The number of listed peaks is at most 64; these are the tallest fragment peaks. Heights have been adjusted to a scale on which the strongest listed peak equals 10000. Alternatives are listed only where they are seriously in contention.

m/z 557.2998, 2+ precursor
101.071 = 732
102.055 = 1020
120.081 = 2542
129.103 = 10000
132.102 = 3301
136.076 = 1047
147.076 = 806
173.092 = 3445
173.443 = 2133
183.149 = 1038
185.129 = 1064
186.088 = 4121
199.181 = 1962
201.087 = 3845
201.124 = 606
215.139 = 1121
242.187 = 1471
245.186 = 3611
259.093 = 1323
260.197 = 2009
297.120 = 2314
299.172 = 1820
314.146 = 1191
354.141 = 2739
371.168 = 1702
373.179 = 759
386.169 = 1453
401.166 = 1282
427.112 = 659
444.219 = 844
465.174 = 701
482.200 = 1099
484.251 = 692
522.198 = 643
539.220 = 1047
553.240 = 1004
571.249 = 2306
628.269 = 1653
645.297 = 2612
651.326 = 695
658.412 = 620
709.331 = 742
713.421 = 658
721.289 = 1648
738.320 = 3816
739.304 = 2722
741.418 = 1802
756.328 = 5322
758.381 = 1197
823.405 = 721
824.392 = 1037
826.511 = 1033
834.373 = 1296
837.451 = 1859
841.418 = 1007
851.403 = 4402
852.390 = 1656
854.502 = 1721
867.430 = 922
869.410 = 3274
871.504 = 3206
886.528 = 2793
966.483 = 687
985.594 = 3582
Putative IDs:
#1 AEGQGQGQLLI, 99%
Matched intensity: 40%
Bonds covered: 7 of 10
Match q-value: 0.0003
Protein: Nucleoporin NUP188 (NUP188, Q5SRE5)
Location: 801-811
Protein's organism: Homo sapiens
Neutral mass: 1112.585 Da
Order not shown by the fragments: A1-E2, G3-Q4, G5-Q6
Annotation:
101.071: imm. Q
102.055: imm. E
132.102: y1
173.092: a2
201.087: b2
245.186: y2
299.172: int(GQL)
314.146: int(QGQ)
371.168: int(GQGQ)
386.169: b4
553.240: b6-H2O
571.249: b6
628.269: b7
738.320: b8-H2O
739.304: b8-NH3
756.328: b8
841.418: a9
851.403: b9-H2O
852.390: b9-NH3
869.410: b9

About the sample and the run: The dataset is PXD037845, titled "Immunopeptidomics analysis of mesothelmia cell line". The sample originates from Homo sapiens. No enzymatic digestion preceded the measurement of these peptides. The peptides were measured on Orbitrap Fusion.